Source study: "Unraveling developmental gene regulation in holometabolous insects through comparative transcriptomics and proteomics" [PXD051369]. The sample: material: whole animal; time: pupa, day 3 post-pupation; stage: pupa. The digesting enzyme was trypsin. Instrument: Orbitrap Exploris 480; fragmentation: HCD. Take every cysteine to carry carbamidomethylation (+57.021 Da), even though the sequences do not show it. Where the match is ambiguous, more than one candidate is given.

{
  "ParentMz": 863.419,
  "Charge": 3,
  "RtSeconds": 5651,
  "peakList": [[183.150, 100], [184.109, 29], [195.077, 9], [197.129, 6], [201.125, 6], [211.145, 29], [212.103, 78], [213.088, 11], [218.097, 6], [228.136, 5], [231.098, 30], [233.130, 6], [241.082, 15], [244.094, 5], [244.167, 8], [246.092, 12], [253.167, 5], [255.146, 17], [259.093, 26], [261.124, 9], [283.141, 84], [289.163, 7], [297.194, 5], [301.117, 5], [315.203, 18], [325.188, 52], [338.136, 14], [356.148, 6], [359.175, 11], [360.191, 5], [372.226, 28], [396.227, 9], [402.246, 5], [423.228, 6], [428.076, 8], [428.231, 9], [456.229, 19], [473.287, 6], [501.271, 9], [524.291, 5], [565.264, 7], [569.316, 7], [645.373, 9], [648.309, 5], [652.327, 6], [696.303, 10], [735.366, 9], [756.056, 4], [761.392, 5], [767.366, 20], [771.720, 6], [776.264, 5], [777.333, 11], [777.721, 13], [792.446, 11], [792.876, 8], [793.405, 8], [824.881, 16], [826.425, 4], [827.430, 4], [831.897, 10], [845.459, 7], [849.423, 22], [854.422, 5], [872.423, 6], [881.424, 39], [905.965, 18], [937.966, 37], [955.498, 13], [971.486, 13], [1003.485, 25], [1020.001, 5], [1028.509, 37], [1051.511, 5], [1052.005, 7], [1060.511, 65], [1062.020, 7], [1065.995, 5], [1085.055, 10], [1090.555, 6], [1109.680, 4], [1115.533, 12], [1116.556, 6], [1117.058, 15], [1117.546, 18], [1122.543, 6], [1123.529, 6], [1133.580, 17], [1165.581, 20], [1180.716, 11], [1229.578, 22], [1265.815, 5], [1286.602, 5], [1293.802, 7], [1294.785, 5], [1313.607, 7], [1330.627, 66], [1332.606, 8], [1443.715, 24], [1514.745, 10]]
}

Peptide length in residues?
The peptide is 22 residues long.

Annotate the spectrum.
201.125 [y2-NH3], 231.098 [a2], 241.082 [b2-H2O], 259.093 [b2], 297.194 [y3-H2O], 315.203 [y3], 325.188 [internal PIN], 338.136 [b3-H2O], 356.148 [b3], 359.175 [internal INM], 372.226 [y4], 456.229 [internal PINM], 501.271 [y5], 565.264 [b5-H2O], 569.316 [internal PINMI], 648.309 [y6], 652.327 [y11++], 696.303 [b6-H2O], 735.366 [y13-CH4SO++], 761.392 [y7], 767.366 [y13++], 824.881 [y14++], 849.423 [y15-CH4SO++], 872.423 [y8-H2O], 881.424 [y15++], 905.965 [y16-CH4SO++], 937.966 [y16++], 971.486 [y17-CH4SO++], 1003.485 [y17++], 1028.509 [y18-CH4SO++], 1051.511 [y18-H2O++], 1052.005 [y18-NH3++], 1060.511 [y18++], 1085.055 [y19-CH4SO++], 1117.058 [y19++], 1133.580 [y20-CH4SO++], 1165.581 [y20++], 1286.602 [y11-NH3]

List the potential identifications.
EEPINMILDTEQREELM(ox)EGPAK
Confidence in the match: strong, 90%
Other possibilities: none found

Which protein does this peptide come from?
Arylphorin subunit alpha (A0A8R2C8Y4), residues 725 to 746.

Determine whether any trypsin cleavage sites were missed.
The count is 1, after R13.

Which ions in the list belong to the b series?
b2 and b3.